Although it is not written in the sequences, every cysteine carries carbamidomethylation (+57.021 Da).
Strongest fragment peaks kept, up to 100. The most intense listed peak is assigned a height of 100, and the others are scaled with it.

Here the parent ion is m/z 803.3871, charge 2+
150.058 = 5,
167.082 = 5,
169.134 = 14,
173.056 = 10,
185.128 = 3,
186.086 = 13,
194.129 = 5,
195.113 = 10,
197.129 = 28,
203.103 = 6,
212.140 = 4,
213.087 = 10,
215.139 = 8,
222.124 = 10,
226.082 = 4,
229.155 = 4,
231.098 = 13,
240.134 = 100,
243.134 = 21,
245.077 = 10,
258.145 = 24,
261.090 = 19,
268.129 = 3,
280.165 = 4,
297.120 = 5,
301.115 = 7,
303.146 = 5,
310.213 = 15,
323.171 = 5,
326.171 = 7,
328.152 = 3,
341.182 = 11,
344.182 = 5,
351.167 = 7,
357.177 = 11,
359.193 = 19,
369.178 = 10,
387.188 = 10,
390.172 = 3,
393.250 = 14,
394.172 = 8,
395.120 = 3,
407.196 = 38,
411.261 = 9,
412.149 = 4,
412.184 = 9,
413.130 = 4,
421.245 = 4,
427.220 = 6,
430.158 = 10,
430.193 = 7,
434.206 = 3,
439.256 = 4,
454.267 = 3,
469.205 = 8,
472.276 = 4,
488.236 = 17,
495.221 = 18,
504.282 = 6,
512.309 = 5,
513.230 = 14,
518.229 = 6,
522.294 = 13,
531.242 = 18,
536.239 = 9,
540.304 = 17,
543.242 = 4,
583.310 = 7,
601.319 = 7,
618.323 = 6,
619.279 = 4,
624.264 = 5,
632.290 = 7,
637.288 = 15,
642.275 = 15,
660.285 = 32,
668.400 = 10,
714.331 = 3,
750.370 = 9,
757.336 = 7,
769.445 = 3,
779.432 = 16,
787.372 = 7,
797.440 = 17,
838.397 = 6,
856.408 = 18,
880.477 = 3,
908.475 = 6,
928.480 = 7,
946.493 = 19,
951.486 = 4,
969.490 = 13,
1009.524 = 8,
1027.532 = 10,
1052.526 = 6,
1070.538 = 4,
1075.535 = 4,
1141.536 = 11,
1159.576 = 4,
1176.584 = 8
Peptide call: GDEKTEPVLTEKEM
How sure: 0.99
PTMs: none; Molecular formula: C67H112N16O27S; Theoretical neutral mass: 1604.7604 Da; Explained intensity: 45%; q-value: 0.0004; Source protein: Small-subunit processome (CELE_F27C1.6, P91280); Residues: 151-164; Observed mass: 1604.760 Da
Ion assignments: y1 150.058 | b2 173.056 | y2-H2O 261.090 | internal PVL 310.213 | internal EPV 326.171 | internal TEP 328.152 | internal EKT-H2O 341.182 | internal LTE 344.182 | internal EKT 359.193 | internal EKE-H2O 369.178 | internal EKE 387.188 | y3-NH3 390.172 | y3 407.196 | internal PVLT 411.261 | b4-H2O 412.184 | internal TEPV 427.220 | b4 430.193 | internal EPVL 439.256 | internal LTEK 472.276 | internal EKTE 488.236 | b5-H2O 513.230 | y4-H2O 518.229 | b5 531.242 | y4 536.239 | internal PVLTE 540.304 | y5-H2O 619.279 | a6 632.290 | y5 637.288 | b6-H2O 642.275 | b6 660.285 | internal PVLTEK 668.400 | y6 750.370 | b7 757.336 | b8-H2O 838.397 | b8 856.408 | y8-H2O 928.480 | y8 946.493 | b9-H2O 951.486 | b9 969.490 | b10-H2O 1052.526 | b10 1070.538 | y9 1075.535 | y10 1176.584

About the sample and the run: Sample: Caenorhabditis elegans. Experimental condition: strain: syp-4::ha(ie29); gfp::cosa-1(meIs8); genotype: HA-tagged SYP-4, GFP-tagged COSA-1; material: meiotic nuclei from germline; time: young adult (48 hours after L1); medium: peptone-enriched nematode growth medium with E. coli OP50; treatment: bait: anti-HA antibody (SYP-4::HA); extract: anti-HA immunoprecipitation, in-gel digestion. Digest: chymotrypsin.